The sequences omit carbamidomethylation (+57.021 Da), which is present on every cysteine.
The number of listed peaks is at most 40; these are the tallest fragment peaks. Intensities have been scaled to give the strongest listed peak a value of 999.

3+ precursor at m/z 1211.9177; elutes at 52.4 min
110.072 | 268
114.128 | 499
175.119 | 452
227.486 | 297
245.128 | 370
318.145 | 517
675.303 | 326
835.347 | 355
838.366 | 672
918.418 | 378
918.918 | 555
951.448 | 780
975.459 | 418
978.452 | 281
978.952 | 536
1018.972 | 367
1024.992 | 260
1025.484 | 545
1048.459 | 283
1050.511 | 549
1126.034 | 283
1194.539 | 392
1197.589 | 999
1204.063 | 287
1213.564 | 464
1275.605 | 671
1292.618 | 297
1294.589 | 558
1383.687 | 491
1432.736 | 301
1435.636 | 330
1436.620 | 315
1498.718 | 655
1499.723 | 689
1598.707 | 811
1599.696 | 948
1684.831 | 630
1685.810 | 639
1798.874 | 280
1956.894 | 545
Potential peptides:
1. ECLHDDSRPALPSTQ[Deamidated]QLSVDSVFVLYNQEER | 50%
2. ECLHDDSRPALPSTQQ[Deamidated]LSVDSVFVLYNQEER | 35%
The fragments leave the site open.
Matched peaks (best match): 175.119 -> y1, 675.303 -> y5, 838.366 -> y6, 951.448 -> y7, 1050.511 -> y8, 1197.589 -> y9, 1383.687 -> y11, 1498.718 -> y12, 1684.831 -> y14, 1432.736 -> y25^2, 1294.589 -> b11, 918.918 -> b16^2, 975.459 -> b17^2, 1018.972 -> b18^2, 1126.034 -> b20^2, 1292.618 -> b23^2, 110.072 -> H immonium, 1499.723 -> y12 M+1

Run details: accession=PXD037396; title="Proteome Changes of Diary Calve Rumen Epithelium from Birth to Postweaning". organism=Bos taurus. Proteolysis was carried out with trypsin. Run on Q Exactive HF, fragmented with HCD.